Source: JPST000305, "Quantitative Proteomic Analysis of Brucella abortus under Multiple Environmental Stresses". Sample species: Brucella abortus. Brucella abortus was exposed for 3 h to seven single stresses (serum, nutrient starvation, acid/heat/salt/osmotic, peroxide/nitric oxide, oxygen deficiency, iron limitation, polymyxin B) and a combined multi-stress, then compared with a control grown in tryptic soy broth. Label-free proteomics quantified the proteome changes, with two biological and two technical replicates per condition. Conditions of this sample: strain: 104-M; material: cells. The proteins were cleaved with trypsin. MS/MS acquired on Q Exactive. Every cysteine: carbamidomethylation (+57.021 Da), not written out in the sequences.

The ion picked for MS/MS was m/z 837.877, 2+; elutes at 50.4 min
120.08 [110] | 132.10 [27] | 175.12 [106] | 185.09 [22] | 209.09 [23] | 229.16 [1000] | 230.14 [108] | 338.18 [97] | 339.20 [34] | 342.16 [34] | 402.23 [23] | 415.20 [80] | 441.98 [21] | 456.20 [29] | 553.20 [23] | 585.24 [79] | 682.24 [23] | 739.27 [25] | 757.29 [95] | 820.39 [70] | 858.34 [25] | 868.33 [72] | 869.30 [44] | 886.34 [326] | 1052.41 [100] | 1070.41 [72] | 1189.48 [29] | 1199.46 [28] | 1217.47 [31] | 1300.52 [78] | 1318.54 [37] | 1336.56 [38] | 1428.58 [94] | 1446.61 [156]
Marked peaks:
120.08	imm(F)
132.10	y1
185.09	internal-PS
229.16	y2
339.20	y3-18
342.16	b3
456.20	b4
585.24	b5
739.27	b7-18
757.29	b7
858.34	a8
868.33	b8-18
869.30	b8-17
886.34	b8
1052.41	b10-18
1070.41	b10
1199.46	b11-18
1217.47	b11
1300.52	b12-18
1318.54	b12
1428.58	b13-18
1446.61	b13
Candidate: FGHNEGDEPSFTQPL
Confidence: near certain
Intensity explained: 80%
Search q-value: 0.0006
Organism: Brucella abortus
Precursor neutral mass: 1673.739 Da
Specificity: one end was not made by the enzyme
Residues the ladder does not order: F1-H3, G6-D7, P9-S10